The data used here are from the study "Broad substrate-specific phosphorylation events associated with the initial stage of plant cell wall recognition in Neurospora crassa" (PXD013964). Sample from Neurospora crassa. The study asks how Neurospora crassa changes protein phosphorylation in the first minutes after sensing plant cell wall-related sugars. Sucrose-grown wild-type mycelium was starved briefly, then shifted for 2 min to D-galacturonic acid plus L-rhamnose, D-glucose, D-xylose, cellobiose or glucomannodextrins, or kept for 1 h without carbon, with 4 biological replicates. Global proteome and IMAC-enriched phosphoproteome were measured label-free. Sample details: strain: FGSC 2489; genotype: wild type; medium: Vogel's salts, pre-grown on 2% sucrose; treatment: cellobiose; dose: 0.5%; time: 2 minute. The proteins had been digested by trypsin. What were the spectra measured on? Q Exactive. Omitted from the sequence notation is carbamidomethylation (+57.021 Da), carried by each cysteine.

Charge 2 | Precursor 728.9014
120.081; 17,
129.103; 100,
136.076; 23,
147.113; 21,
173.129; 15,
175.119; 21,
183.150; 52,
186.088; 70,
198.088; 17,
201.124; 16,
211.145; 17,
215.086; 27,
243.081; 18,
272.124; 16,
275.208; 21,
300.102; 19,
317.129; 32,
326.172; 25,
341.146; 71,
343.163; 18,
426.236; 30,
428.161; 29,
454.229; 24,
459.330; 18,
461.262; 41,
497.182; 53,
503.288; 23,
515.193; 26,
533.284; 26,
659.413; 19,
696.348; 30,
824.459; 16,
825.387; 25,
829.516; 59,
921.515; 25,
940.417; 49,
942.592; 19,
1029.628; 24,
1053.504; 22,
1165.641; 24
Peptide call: YKPFPPLNLPDR [85%]
Error: +0.6 ppm
Backbone bonds with an ion: 4 of 11
Protein: 2-isopropylmalate synthase (leu-4, Q7SFM2)
Residues: 11-22
Taxon: Neurospora crassa
Neutral mass: 1455.788 Da
Order taken from the database: Y1-K2, P3-F4, P6-D11
Peak identities:
120.081; 17 [imm F],
129.103; 100 [?],
136.076; 23 [imm Y],
147.113; 21 [?],
173.129; 15 [?],
175.119; 21 [y1],
183.150; 52 [?],
186.088; 70 [?],
198.088; 17 [?],
201.124; 16 [?],
211.145; 17 [?],
215.086; 27 [?],
243.081; 18 [?],
272.124; 16 [?],
275.208; 21 [?],
300.102; 19 [?],
317.129; 32 [?],
326.172; 25 [?],
341.146; 71 [?],
343.163; 18 [?],
426.236; 30 [?],
428.161; 29 [?],
454.229; 24 [?],
459.330; 18 [?],
461.262; 41 [y8^2],
497.182; 53 [?],
503.288; 23 [?],
515.193; 26 [?],
533.284; 26 [?],
659.413; 19 [?],
696.348; 30 [?],
824.459; 16 [y7],
825.387; 25 [?],
829.516; 59 [?],
921.515; 25 [y8],
940.417; 49 [?],
942.592; 19 [?],
1029.628; 24 [?],
1053.504; 22 [?],
1165.641; 24 [y10]